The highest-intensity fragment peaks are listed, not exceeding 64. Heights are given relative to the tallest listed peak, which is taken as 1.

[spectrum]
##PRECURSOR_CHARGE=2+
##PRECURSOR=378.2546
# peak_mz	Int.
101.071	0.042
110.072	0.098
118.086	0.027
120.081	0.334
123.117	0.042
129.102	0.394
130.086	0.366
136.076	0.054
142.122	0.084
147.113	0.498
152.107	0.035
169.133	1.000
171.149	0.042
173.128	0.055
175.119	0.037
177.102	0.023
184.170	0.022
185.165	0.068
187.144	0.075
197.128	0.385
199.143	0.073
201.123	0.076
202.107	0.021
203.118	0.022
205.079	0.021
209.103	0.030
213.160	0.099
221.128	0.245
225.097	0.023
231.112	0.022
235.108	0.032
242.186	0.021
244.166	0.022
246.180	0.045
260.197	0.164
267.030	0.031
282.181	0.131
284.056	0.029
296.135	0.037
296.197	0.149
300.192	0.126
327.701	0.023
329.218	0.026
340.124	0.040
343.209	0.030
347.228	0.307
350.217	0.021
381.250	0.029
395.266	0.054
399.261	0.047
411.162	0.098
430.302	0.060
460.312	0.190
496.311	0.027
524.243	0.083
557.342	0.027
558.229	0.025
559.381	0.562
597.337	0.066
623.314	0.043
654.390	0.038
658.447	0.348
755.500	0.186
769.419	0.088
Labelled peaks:
129.102,y1-H2O
130.086,y1-NH3
147.113,y1
169.133,a2
173.128,internal-IS-CO
185.165,internal-VI-CO
197.128,b2
201.123,internal-IS
213.160,internal-VI
242.186,y2-H2O
260.197,y2
282.181,internal-VIS-H2O
296.197,b3
300.192,internal-VIS
329.218,y3-H2O
347.228,y3
460.312,y4
496.311,b5
559.381,y5
755.500,parent
Shortlist:
1. VPVISLK | 0.80
2. PVVISLK | 0.15
These differ by one swap of neighbours.

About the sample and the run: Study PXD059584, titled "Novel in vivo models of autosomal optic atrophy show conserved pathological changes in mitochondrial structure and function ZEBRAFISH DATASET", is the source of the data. The sample comes from Danio rerio. Experimental condition: material: larval heads. Digested with trypsin. MS instrument: Q Exactive. Fragment m/z values are singly charged equivalents where a charge could be assigned, and as recorded otherwise.